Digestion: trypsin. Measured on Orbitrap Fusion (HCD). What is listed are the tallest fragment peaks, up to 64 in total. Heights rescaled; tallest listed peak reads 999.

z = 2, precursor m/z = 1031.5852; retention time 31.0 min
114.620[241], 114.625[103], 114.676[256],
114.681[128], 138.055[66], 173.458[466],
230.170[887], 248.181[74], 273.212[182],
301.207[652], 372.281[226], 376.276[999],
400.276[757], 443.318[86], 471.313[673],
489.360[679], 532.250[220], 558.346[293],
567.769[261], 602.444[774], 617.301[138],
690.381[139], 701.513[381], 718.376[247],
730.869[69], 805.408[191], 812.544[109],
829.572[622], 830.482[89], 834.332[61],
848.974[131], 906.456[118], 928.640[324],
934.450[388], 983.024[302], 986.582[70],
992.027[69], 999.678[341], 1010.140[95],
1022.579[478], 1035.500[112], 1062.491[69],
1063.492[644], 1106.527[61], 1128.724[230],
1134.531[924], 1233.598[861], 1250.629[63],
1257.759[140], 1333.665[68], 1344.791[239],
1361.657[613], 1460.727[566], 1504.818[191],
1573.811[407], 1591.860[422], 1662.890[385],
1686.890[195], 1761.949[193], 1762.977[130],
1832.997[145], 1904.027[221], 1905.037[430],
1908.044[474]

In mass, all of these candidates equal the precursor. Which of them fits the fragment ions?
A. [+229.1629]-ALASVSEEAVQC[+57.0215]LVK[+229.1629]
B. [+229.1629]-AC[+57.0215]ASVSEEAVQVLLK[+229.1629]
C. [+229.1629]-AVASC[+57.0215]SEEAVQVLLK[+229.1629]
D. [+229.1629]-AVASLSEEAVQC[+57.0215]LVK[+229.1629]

[+229.1629]-AVASC[+57.0215]SEEAVQVLLK[+229.1629], option C.

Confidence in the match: confident, 99%
Annotation: 376.28: y1 | 1134.53: b9 | 230.17: whole tag | 1233.60: b10 | 602.44: y3 | 400.28: b2 | 489.36: y2 | 471.31: b3 | 301.21: b1 | 1063.49: b8 | 829.57: y5 | 1361.66: b11 | 1460.73: b12 | 1022.58: precursor-H2O(2+) | 1591.86: y12 | 1573.81: b13 | 934.45: b7 | 1662.89: y13 | 701.51: y4 | 999.68: y7 | 928.64: y6 | 558.35: b4 | 718.38: b5 | 1344.79: y10 | 1128.72: y8 | 372.28: a2 | 1686.89: b14 | 1761.95: y14 | 1504.82: y11 | 805.41: b6 | 273.21: a1 | 1257.76: y9 | 690.38: a5 | 906.46: a7 | 1035.50: a8 | 812.54: y5-NH3 | 443.32: a3 | 1333.67: a11 | 1106.53: a9